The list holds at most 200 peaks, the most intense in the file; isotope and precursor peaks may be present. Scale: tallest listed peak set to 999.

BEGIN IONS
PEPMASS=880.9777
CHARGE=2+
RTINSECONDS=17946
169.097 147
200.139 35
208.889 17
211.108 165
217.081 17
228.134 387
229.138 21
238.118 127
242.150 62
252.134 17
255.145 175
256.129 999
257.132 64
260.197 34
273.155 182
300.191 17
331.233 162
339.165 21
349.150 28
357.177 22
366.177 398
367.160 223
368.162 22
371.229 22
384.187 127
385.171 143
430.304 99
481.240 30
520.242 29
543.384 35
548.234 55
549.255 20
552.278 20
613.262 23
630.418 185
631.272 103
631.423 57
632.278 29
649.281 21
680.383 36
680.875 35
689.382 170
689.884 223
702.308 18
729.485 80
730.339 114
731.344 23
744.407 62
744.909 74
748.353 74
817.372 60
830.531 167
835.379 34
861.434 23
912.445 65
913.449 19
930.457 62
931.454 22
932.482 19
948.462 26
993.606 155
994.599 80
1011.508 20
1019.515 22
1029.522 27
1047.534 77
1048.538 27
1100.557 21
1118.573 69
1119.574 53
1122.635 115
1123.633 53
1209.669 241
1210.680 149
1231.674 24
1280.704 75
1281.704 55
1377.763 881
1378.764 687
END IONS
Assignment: [Formyl]-NLQPASEYTVSLVAIK [0.65]
Measured neutral mass: 1759.941 Da
Annotation:
169.097 → internal PA
217.081 → internal SE
228.134 → a2
229.138 → a2 13C
238.118 → b2-H2O
242.150 → internal LQ
256.129 → b2
257.132 → b2 13C
260.197 → y2
300.191 → internal VSL
331.233 → y3
366.177 → b3-H2O
367.160 → b3-NH3
368.162 → b3-NH3 13C
371.229 → internal SLVA
384.187 → b3
385.171 → internal PASE
430.304 → y4
481.240 → b4
543.384 → y5
548.234 → internal PASEY
552.278 → b5
630.418 → y6
631.423 → y6 13C
649.281 → internal PASEYT
680.383 → y13-H2O^2
680.875 → y13-NH3^2
689.382 → y13^2
689.884 → y13^2 13C
729.485 → y7
744.407 → y14-H2O^2
744.909 → y14-NH3^2
830.531 → y8
993.606 → y9
1122.635 → y10
1123.633 → y10 13C
1209.669 → y11
1210.680 → y11 13C
1280.704 → y12
1281.704 → y12 13C
1377.763 → y13
1378.764 → y13 13C

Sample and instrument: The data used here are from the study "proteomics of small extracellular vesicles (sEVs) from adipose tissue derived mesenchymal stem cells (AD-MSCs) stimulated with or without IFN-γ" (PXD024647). The analysed material came from Homo sapiens. Sample details: strain: adipose tissue-derived mesenchymal stem cells (passage 4); material: small extracellular vesicles from culture supernatant; treatment: none (control); medium: serum-free advanced DMEM with GlutaMAX; time: 48 h conditioning; extract: ultracentrifugation-enriched small extracellular vesicles, tryptic digest. Digestion enzyme: trypsin. Instrument of acquisition: Q Exactive HF.